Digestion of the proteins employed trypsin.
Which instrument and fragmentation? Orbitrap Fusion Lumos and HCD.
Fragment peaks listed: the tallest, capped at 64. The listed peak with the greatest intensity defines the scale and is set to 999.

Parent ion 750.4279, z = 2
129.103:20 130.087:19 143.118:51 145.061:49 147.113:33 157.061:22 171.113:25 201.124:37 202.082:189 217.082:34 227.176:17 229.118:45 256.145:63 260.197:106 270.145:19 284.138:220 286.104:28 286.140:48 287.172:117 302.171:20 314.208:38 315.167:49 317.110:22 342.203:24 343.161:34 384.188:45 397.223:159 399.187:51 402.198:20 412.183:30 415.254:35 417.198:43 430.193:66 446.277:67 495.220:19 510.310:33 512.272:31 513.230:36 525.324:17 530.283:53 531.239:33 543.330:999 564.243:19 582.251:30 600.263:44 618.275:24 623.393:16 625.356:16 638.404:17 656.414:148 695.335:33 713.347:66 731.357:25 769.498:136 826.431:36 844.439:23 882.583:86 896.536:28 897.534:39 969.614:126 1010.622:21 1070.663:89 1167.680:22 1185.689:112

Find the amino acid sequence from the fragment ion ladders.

Precursor (2+) at m/z 750.4279: neutral mass 1498.841 Da.

With water plus a proton (19.018) as the starting point, the y ladder from the C-terminus reads:
y1 147.113: +128.095 = K
y2 260.197: +113.084 = L/I
y3 446.277: +186.080 = W
y4 543.330: +97.053 = P
y5 656.414: +113.084 = L/I
y6 769.498: +113.084 = L/I
y7 882.583: +113.085 = L/I
y8 969.614: +87.031 = S
y9 1070.663: +101.049 = T
y10 1185.689: +115.026 = D
Whole peptide (MH+) minus the last y ion: 314.16 = a gap that could be K + W

b series (read from the N-terminus; start 1.007, a proton):
b2 145.061: +144.054 = a gap that could be G + S
b3 202.082: +57.021 = G
b4 315.167: +113.085 = L/I
b5 430.193: +115.026 = D
b6 531.239: +101.046 = T
b7 618.275: +87.036 = S
b8 731.357: +113.082 = L/I
b9 844.439: +113.082 = L/I

These steps get as far as {144.054}GLDTSLLLPWLK, leaving the gaps open. I and L are not distinguished.

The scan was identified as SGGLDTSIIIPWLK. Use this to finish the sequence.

The gap of 144.054 is SG, calculated 144.053.
Whole peptide: calculated 1498.840 Da, measured 1498.841.

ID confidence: 0.99
Fragment annotation: {"129.103": "y1-H2O", "130.087": "y1-NH3", "143.118": "GL-CO internal", "145.061": "b2", "147.113": "y1", "171.113": "GL internal", "201.124": "SI internal", "202.082": "b3", "217.082": "DT internal", "227.176": "II internal", "229.118": "LD internal", "256.145": "PW-CO internal", "260.197": "y2", "284.138": "PW internal", "286.140": "GLD internal", "287.172": "a4", "302.171": "TSI internal", "314.208": "SII internal", "315.167": "b4", "343.161": "GGLD internal", "397.223": "IPW internal", "402.198": "a5", "412.183": "b5-H2O", "415.254": "TSII internal", "417.198": "LDTS internal", "430.193": "b5", "446.277": "y3", "510.310": "IIPW internal", "513.230": "b6-H2O", "531.239": "b6", "543.330": "y4", "600.263": "b7-H2O", "618.275": "b7", "656.414": "y5", "713.347": "b8-H2O", "731.357": "b8", "769.498": "y6", "826.431": "b9-H2O", "844.439": "b9", "882.583": "y7", "969.614": "y8", "1070.663": "y9", "1167.680": "y10-H2O", "1185.689": "y10"}